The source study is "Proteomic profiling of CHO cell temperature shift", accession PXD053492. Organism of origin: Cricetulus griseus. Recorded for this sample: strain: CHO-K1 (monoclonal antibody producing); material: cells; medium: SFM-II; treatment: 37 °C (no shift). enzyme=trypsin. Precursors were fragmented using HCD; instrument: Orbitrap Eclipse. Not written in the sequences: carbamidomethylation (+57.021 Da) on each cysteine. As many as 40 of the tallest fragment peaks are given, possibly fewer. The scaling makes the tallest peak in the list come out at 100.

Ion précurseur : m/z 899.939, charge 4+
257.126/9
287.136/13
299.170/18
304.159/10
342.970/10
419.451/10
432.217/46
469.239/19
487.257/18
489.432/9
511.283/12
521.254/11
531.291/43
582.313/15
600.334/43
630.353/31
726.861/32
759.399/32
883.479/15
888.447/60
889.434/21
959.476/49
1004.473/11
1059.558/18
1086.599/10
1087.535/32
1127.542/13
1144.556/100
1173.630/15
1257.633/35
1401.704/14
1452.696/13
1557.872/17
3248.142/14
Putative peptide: ASGASILSTLANLEGEETFEATM[Oxidation]LGQAEEVVQER
Match confidence: very likely, 90%
PTMs: oxidation on M23
Theoretical neutral mass: 3595.7200 Da
Intensity explained: 73%
Bonds covered: 14 of 33
Protein match: T-complex protein 1 subunit alpha (TCP1, P18279)
Location: 322-355
Residues the ladder does not order: A1-A4, S5-I6, S8-N12, L13-M23, E33-R34
Peak assignments: 257.13: int. GQA; 287.14: b4; 299.17: int. LAN; 304.16: y2; 432.22: y3; 469.24: b6-18; 487.26: b6; 531.29: y4; 600.33: b7; 630.35: y5; 759.40: y6; 883.48: b10-18; 888.45: y7; 959.48: y8; 1086.60: b12; 1087.54: y9; 1127.54: y10-17; 1144.56: y10; 1257.63: y11